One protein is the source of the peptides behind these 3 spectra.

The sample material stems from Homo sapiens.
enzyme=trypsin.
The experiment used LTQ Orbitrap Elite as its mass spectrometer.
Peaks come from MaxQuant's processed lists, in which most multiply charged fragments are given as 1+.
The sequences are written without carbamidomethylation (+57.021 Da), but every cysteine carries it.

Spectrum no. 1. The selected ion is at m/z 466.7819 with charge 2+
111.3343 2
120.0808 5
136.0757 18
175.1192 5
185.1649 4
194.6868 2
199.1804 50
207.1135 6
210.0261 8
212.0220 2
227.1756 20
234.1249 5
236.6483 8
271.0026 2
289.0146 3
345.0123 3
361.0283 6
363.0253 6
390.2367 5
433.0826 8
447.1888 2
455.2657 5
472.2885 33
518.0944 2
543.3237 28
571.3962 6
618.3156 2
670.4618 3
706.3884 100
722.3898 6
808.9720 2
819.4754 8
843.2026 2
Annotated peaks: 175.1192 -> y1 +R, 472.2885 -> y4 +PSL, 236.6483 -> y4^2+, 543.3237 -> y5 +A, 706.3884 -> y6 +Y, 819.4754 -> y7 +L, 227.1756 -> b2 +LL, 390.2367 -> b3 +Y, 455.2657 -> y4-NH3, 199.1804 -> a2, 136.0757 -> imm(Y)
Proposed sequence: LLYAPSLR
How sure: very strong, 99%
Lower-ranked matches: none close

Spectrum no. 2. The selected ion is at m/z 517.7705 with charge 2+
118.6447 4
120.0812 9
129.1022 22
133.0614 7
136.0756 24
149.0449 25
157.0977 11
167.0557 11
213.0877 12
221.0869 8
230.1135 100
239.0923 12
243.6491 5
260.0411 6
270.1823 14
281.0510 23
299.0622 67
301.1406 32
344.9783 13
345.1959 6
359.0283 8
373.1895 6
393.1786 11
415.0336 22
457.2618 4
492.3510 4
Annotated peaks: 133.0614 -> y1 +N, 230.1135 -> y2 +P, 393.1786 -> y3 +Y, 157.0977 -> b2 +GV, 270.1823 -> b3 +L, 213.0877 -> y2-NH3, 129.1022 -> a2, 373.1895 -> LMAG internal, 136.0756 -> imm(Y)
Proposed sequence: GVLMAGLYPN
How sure: very strong, 99%
Lower-ranked matches: none close

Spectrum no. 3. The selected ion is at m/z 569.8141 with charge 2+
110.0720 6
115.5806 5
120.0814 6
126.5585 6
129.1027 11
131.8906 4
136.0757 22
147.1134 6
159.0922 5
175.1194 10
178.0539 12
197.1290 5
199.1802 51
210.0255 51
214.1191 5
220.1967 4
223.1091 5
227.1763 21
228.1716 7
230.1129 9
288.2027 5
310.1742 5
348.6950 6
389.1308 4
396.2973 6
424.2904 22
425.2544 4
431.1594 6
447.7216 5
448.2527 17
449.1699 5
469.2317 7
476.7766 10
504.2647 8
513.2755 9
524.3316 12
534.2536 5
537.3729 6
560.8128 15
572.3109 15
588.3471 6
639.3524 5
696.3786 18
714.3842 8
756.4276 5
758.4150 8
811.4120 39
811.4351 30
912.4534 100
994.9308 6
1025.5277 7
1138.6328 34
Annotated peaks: 175.1194 -> y1 +R, 288.2027 -> y2 +I, 425.2544 -> y3 +H, 524.3316 -> y4 +V, 639.3524 -> y5 +D, 696.3786 -> y6 +G, 348.6950 -> y6^2+, 811.4120 -> y7 +D, 912.4534 -> y8 +T, 1025.5277 -> y9 +L, 513.2755 -> y9^2+, 227.1763 -> b2 +LL, 447.7216 -> y8-H2O^2+, 504.2647 -> y9-H2O^2+, 199.1802 -> a2, 560.8128 -> p-H2O^2+, 389.1308 -> TDGD internal, 110.0720 -> imm(H)
Proposed sequence: LLTDGDVHIR
How sure: very strong, 99%
Lower-ranked matches: none close

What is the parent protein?
ATP-dependent RNA helicase DHX30 (DHX30, Q7L2E3).

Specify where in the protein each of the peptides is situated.
LLYAPSLR (966-973), GVLMAGLYPN (1017-1026), LLTDGDVHIR (1101-1110).

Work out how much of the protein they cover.
2% (28 of 1194 residues).